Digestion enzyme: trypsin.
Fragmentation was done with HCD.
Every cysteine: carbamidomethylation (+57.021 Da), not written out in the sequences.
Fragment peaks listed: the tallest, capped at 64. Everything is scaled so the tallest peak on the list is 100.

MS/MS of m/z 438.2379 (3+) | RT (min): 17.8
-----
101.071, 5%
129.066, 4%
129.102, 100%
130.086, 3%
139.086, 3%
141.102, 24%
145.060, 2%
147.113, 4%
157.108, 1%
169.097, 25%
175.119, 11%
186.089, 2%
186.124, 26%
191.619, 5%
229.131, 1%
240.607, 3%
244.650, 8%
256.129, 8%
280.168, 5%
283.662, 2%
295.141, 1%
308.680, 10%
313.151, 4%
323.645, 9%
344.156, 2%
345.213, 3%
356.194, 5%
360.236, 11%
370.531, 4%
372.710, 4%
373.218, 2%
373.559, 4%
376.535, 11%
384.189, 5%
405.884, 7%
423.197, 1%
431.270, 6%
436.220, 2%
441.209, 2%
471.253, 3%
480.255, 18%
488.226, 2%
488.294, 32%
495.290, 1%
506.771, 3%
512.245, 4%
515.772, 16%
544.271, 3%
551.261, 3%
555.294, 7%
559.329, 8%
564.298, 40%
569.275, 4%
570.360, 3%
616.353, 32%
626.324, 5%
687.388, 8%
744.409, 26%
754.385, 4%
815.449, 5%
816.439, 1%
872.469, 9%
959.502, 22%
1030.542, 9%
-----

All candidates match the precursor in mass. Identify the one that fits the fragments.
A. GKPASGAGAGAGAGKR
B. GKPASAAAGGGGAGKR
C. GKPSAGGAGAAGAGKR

Chosen: A (GKPASGAGAGAGAGKR).

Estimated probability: 0.99
Annotation:
| m/z | ion |
|---|---|
| 564.298 | y14++ |
| 616.353 | y7+ |
| 488.294 | y5+ |
| 744.409 | y9+ |
| 186.124 | b2+ |
| 169.097 | b2-NH3+ |
| 959.502 | y12+ |
| 480.255 | y12++ |
| 515.772 | y13++ |
| 175.119 | y1+ |
| 376.535 | y14+++ |
| 360.236 | y3+ |
| 308.680 | y7++ |
| 872.469 | y11+ |
| 1030.542 | y13+ |
| 244.650 | y5++ |
| 687.388 | y8+ |
| 559.329 | y6+ |
| 256.129 | internal-PAS |
| 555.294 | y14-H2O++ |
| 431.270 | y4+ |
| 815.449 | y10+ |
| 280.168 | y6++ |
| 626.324 | b8+ |
| 384.189 | internal-PASGA |
| 101.071 | internal-GA-CO |
| 372.710 | y9++ |
| 754.385 | b10+ |
| 313.151 | internal-PASG |
| 129.066 | internal-GA |
| 471.253 | y12-H2O++ |
| 506.771 | y13-H2O++ |
| 186.089 | internal-GAG |
| 145.060 | internal-SG |
| 441.209 | internal-PASGAG |
| 157.108 | y1-H2O+ |